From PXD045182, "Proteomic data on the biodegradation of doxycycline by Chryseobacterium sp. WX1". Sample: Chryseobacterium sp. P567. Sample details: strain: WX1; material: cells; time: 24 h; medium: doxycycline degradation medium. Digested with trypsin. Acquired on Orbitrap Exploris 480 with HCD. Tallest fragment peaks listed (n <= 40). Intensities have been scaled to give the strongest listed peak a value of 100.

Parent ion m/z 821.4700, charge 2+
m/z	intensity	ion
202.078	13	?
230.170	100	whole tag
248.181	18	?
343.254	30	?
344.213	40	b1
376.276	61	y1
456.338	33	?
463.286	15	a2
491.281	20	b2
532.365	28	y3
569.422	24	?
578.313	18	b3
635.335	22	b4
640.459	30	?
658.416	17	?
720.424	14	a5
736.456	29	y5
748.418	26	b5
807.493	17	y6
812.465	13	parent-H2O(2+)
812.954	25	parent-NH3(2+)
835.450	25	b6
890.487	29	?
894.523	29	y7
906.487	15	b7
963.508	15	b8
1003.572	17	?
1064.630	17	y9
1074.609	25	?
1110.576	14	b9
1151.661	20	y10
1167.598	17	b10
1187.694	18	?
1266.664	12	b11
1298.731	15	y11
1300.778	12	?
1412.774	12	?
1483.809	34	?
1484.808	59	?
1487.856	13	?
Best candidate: [TMT6plex]-NFSGLSAGFGVK[TMT6plex]
Chance of being right: 99%
Theoretical neutral mass: 1640.9292 Da | Explained intensity: 61% | Bond coverage: 11 of 11 | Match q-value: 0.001